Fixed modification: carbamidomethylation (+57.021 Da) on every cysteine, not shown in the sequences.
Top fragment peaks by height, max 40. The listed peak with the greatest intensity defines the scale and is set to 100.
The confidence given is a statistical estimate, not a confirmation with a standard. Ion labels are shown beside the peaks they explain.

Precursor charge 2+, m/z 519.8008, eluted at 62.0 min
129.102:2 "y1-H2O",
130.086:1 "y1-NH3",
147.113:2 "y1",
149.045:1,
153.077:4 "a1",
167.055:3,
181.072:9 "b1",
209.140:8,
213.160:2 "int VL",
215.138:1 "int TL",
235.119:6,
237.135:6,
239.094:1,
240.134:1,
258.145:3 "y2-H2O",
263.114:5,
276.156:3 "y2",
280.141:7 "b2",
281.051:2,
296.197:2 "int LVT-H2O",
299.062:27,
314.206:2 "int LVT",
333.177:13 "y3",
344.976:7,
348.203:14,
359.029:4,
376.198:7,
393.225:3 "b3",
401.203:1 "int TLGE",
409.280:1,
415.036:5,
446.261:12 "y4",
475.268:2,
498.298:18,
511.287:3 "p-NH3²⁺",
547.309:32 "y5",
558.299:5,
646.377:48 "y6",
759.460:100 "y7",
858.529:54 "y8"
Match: (carb)-HVLVTLGEK (good)
Precursor error: +0.1 ppm
Share of listed intensity explained: 71%
Bonds covered: 8 of 8
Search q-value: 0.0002
Taxon: Homo sapiens
Precursor neutral mass: 1037.587 Da

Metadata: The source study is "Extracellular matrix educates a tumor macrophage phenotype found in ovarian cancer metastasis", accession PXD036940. The sample comes from Homo sapiens. Sample details: clinical group: ovarian cancer metastasis; extract: ECM enrichment, urea solubilization, trypsin digest. Protein cleavage by trypsin. Instrument of acquisition: Q Exactive.